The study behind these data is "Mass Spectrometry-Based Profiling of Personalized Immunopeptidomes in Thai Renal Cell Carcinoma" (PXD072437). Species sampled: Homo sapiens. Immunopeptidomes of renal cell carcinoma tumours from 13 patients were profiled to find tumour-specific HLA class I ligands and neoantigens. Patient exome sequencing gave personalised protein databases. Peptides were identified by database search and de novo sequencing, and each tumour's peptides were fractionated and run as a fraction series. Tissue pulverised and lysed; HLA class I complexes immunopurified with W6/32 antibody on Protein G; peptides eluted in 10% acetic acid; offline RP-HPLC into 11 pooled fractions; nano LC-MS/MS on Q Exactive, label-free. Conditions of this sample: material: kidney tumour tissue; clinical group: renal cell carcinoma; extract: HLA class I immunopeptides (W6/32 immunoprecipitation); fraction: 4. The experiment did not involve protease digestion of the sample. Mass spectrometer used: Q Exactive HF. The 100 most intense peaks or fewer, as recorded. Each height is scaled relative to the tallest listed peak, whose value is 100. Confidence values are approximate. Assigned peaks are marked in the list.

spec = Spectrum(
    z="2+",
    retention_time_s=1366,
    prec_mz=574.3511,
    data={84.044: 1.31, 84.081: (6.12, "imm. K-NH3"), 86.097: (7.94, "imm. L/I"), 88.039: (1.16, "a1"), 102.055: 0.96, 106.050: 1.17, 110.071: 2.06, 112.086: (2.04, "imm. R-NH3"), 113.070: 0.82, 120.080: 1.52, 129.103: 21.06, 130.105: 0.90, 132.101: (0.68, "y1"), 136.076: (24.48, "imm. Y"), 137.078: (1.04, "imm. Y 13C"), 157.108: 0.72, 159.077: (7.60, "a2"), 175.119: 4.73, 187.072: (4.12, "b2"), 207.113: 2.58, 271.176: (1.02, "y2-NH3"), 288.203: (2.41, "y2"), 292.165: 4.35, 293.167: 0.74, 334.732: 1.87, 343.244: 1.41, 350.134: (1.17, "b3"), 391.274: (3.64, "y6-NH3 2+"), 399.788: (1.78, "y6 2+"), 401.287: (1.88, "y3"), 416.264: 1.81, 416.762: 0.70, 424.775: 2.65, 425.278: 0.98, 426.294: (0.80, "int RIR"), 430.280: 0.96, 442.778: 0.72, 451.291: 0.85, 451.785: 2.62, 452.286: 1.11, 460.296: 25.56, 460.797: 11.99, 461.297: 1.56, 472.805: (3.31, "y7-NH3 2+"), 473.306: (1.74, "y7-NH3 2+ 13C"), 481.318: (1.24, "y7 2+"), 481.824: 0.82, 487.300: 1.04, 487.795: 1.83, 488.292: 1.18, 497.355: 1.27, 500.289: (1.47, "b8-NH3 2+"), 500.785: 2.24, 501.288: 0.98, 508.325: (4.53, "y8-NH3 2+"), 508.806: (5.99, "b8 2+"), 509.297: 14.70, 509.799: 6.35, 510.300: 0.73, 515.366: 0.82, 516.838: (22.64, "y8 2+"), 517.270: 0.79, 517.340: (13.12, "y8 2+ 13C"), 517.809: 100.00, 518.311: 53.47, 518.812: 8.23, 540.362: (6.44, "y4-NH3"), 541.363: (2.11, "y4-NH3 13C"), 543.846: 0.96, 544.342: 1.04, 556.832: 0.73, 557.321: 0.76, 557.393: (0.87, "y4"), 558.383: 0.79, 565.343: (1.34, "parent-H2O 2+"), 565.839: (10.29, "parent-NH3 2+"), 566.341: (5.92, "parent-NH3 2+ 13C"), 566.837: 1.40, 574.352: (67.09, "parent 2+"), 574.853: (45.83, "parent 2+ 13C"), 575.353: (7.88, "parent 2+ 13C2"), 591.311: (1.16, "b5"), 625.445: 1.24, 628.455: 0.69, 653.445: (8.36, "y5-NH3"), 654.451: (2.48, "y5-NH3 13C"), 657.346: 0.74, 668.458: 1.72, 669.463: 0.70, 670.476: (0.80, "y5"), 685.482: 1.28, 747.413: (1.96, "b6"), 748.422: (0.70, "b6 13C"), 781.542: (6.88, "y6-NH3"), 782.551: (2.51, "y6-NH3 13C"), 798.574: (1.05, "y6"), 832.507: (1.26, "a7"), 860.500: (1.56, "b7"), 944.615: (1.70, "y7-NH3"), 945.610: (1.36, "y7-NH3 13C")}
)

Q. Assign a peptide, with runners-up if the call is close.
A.
1. DAYKIRIRI, probability 0.99